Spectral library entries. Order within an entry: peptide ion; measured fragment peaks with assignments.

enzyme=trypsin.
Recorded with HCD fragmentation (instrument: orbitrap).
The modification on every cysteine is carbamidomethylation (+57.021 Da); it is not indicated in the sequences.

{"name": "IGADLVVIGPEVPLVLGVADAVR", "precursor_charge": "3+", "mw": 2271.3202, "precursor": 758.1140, "data": {"120.081": 11, "129.102": 15, "136.076": 26, "147.113": 9, "149.045": 9, "159.092": 18, "175.119": [6, "y1"], "183.148": [17, "int PL-CO"], "185.166": 8, "199.108": [7, "int PE-CO"], "201.123": 7, "211.144": [26, "int PL"], "214.080": 6, "221.085": 10, "226.443": 15, "226.474": 21, "227.103": [9, "int PE"], "244.093": [6, "int GAD"], "281.051": 15, "284.123": [9, "int GPE"], "286.187": 8, "295.368": 9, "299.062": 40, "310.211": [24, "int VPL"], "345.223": [12, "y3"], "355.069": 18, "357.177": [7, "b4"], "359.028": 24, "383.188": 8, "415.035": 20, "429.088": 23, "456.245": 15, "460.253": [17, "y4"], "500.178": 8, "503.104": 13, "531.287": [21, "y5"], "555.332": [35, "y11(2+)"], "569.330": [25, "b6"], "582.337": 10, "593.326": 7, "630.359": [17, "y6"], "668.400": [26, "b7"], "669.392": [8, "y13(2+)"], "687.376": [100, "y7"], "781.485": [21, "b8"], "800.459": [57, "y8"], "838.512": [8, "b9"], "851.476": 8, "899.525": [32, "y9"], "1013.637": 8, "1064.603": [9, "b11"], "1109.668": [56, "y11"], "1163.663": [29, "b12"]}}
ID confidence: 0.98

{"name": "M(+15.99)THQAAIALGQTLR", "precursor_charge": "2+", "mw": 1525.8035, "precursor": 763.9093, "data": {"120.081": 22, "129.102": 73, "130.050": 16, "136.076": 24, "141.102": 56, "147.114": 27, "159.113": 23, "169.097": 85, "169.134": 20, "173.130": 16, "175.119": [29, "y1"], "187.108": 31, "197.129": 25, "209.093": 21, "209.140": 49, "215.139": 17, "226.120": 33, "226.446": 25, "226.474": 26, "233.127": 17, "237.134": 80, "247.109": 19, "257.123": 17, "261.124": 35, "265.118": 17, "266.122": 18, "268.166": 66, "272.173": 28, "282.183": 28, "362.174": 15, "370.208": [23, "int ALGQ"], "381.249": 25, "386.149": [23, "b3"], "394.138": 16, "403.186": 16, "448.213": 17, "469.277": 17, "509.243": 31, "514.205": [23, "b4"], "527.251": 98, "574.332": [26, "y5"], "585.244": [27, "b5"], "639.871": [78, "y12(2+)"], "649.290": 17, "656.293": [15, "b6"], "687.415": [20, "y6"], "720.345": 16, "731.907": [41, "parent-CH4SO(2+)"], "732.418": 34, "754.898": [41, "parent-H2O(2+)"], "758.454": [47, "y7"], "769.369": [19, "b7"], "871.541": [36, "y8"], "942.572": [55, "y9"], "959.383": 20, "1013.611": [100, "y10"], "1060.440": 18, "1126.502": 19, "1141.666": [83, "y11"], "1145.484": 55, "1226.528": 51, "1258.552": 58, "1259.575": 33, "1379.729": 17}}
ID confidence: 0.99

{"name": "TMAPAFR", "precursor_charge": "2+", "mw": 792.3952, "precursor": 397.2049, "data": {"120.081": [29, "imm(F)"], "129.066": 6, "129.103": 14, "130.086": 11, "136.076": 65, "139.087": 4, "143.118": 11, "147.113": 19, "157.097": 72, "157.133": 4, "169.097": 3, "173.129": 3, "175.119": [23, "y1"], "181.061": 4, "185.129": 4, "185.165": 12, "205.101": [80, "a2"], "207.113": 78, "207.136": 5, "226.458": 6, "233.095": [49, "b2"], "235.108": 36, "235.142": 6, "240.134": [7, "int APA"], "245.642": [20, "y4(2+)"], "248.161": 3, "249.163": 4, "258.145": 9, "262.152": 4, "276.156": 3, "281.162": [4, "y5(2+)"], "300.140": [4, "int MAP"], "304.131": [4, "b3"], "305.163": [4, "y2-NH3"], "322.185": [4, "y2"], "339.170": 4, "359.241": 11, "371.248": 8, "389.240": 5, "393.224": [8, "y3"], "401.217": 8, "416.262": 3, "455.768": 3, "460.288": 50, "473.253": [6, "y4-NH3"], "480.266": 8, "490.276": [75, "y4"], "490.365": 5, "508.257": 4, "530.765": 7, "544.293": [7, "y5-NH3"], "557.311": 4, "558.307": 12, "559.357": 91, "561.314": [100, "y5"], "579.327": 9, "580.327": 12, "599.378": 6, "644.328": 4, "645.340": 13, "678.393": 4, "679.400": 5, "692.353": [11, "y6"], "722.421": 5}}
ID confidence: 0.99